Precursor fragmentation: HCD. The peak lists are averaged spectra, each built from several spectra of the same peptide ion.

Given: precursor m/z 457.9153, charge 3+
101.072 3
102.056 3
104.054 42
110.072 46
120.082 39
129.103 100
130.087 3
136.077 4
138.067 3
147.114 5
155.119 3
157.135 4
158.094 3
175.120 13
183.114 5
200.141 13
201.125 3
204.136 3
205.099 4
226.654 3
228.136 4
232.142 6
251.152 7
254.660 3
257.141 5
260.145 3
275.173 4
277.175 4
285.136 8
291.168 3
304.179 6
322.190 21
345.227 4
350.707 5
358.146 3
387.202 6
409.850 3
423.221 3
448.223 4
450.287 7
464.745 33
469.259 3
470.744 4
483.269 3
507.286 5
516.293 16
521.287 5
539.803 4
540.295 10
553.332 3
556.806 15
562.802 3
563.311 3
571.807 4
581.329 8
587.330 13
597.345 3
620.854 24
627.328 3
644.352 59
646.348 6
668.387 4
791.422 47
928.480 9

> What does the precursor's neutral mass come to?
Neutral mass: 1370.724 Da; formula: (m/z − 1.00728) × 3.

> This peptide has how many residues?
13 residues.

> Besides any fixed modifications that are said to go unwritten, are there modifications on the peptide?
No, none.

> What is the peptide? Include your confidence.
MKALHFGAGNIGR
Reliability: 99%

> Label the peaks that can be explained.
175.120 y1, 232.142 y2, 345.227 y3, 516.293 y5, 587.330 y6, 644.352 y7, 791.422 y8, 928.480 y9, 464.745 y9++, 521.287 y10++, 556.806 y11++, 620.854 y12++, 260.145 b2, 581.329 b5, 291.168 b5++, 158.094 y1-NH3, 627.328 y7-NH3, 563.311 b5-H2O, 553.332 a5, 200.141 internal KA, 205.099 internal FG, 228.136 internal NI, 251.152 internal LH, 257.141 internal HF-CO, 285.136 internal HF, 322.190 internal ALH, 450.287 internal KALH, 469.259 internal ALHF, 104.054 M immonium, 110.072 H immonium, 120.082 F immonium

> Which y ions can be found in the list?
y1, y2, y3, y5, y6, y7, y8, y9, y10, y11 and y12.

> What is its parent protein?
Mannitol-1-phosphate 5-dehydrogenase (mtlD, P09424), residues 1 to 13.

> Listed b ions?
b2 and b5.

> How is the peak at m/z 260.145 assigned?
Identity of m/z 260.145: b2 - the first 2 residues (MK), charge 1+.